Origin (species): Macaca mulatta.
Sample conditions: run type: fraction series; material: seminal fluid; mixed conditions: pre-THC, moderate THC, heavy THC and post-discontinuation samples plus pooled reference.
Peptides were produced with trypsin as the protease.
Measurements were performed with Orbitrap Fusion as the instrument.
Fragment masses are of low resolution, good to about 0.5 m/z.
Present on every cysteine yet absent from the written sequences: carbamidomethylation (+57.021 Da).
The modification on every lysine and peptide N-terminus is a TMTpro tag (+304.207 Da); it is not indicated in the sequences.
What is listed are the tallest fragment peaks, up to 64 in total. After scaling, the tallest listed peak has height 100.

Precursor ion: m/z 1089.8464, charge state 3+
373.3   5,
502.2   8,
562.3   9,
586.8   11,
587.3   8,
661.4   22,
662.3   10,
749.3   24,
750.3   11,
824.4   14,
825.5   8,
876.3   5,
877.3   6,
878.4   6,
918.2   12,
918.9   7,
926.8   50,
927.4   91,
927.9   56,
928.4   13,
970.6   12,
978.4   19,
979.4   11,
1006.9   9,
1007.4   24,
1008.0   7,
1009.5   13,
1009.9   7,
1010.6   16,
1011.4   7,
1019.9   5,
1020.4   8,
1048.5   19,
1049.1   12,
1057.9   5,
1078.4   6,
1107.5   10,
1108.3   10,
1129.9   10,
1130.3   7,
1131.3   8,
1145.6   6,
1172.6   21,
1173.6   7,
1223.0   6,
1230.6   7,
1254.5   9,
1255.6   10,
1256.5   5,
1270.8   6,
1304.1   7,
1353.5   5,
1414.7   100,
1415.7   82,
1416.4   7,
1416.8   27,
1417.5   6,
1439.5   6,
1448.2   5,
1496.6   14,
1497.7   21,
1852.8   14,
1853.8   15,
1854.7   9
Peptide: SVAVYGQYGGQ(deam)PCVGNAFETQSCEPTR
ID confidence: 65%
Other candidates: SVAVYGQYGGQPCVGN(deam)AFETQSCEPTR (prob. 15%); SVAVYGQ(deam)YGGQPCVGNAFETQSCEPTR (prob. 10%)
Neutral mass: 3266.517 Da
Fragment matches (best match): [(373.3, "y3"), (502.2, "y4"), (562.3, "b3"), (586.8, "b8++"), (661.4, "b4"), (749.3, "y6"), (750.3, "y6 M+1"), (824.4, "b5"), (825.5, "b5 M+1"), (877.3, "y7"), (927.4, "y16++"), (978.4, "y8"), (979.4, "y8 M+1"), (1007.4, "b17++"), (1009.5, "b7"), (1020.4, "y18++"), (1048.5, "y19++"), (1107.5, "y9"), (1129.9, "y20++"), (1145.6, "b19++"), (1172.6, "b8"), (1173.6, "b8 M+1"), (1254.5, "y10"), (1353.5, "y24++"), (1439.5, "y12"), (1448.2, "b24++"), (1496.6, "y13"), (1852.8, "y16"), (1853.8, "y16 M+1")]